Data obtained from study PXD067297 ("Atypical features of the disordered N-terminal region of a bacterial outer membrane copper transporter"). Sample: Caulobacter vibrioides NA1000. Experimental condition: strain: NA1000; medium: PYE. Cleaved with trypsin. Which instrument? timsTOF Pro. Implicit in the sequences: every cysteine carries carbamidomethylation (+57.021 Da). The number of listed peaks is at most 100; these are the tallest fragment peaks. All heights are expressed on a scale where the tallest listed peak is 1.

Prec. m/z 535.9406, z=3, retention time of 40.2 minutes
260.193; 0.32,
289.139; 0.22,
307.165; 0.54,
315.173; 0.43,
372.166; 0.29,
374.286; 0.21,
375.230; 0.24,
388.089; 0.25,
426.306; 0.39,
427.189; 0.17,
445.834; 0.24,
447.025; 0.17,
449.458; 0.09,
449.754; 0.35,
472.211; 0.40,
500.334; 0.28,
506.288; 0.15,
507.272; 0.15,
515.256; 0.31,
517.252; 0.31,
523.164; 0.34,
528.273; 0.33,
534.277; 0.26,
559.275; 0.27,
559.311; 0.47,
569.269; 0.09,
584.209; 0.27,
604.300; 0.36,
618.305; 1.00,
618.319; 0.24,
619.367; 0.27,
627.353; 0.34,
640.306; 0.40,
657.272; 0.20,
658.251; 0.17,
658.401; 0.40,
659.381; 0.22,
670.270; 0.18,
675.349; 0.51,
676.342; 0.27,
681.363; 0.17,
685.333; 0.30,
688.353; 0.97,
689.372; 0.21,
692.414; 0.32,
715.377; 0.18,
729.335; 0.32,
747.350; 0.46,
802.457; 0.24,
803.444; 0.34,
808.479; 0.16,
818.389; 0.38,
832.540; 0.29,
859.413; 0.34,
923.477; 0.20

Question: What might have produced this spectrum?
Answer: FNVTAAALAEENDLK (prob. 99%)

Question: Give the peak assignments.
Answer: 260.19 y2; 375.23 y3; 515.26 b5-H2O; 528.27 y10-H2O^2; 604.30 b6; 618.31 y5; 675.35 b7; 729.34 y6-H2O; 747.35 y6; 818.39 y7

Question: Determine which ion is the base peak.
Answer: m/z 618.305, ion y5, the last 5 residues (ENDLK), charge 1+.